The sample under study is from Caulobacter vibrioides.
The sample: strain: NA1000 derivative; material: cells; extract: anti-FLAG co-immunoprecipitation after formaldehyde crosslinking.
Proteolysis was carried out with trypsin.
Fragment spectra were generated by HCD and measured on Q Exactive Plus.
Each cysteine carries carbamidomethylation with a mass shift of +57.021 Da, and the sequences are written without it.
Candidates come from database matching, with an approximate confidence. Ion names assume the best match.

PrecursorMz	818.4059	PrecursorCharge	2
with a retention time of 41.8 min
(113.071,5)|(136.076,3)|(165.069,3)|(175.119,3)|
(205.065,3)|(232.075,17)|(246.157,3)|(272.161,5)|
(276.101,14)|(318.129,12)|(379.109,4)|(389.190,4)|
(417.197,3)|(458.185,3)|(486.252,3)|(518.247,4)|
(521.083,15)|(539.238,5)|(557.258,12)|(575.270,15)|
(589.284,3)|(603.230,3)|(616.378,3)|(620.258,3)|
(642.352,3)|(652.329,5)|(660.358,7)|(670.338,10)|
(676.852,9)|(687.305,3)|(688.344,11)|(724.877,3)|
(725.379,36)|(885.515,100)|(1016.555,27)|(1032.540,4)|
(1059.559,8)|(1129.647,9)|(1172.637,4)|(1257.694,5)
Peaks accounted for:
- y1, 175.12
- y2, 246.16
- y6, 616.38
- y9, 885.52
- y10, 1016.56
- y11, 1129.65
- y12, 1257.69
- b2, 232.08
- b3, 379.11
- b5, 620.26
- b5-NH3, 603.23
- int. ASL, 272.16
- int. M(ox)Q, 276.10
Candidate: (carb)-GMM(ox)QLMPATASLVAR
Conf.: fair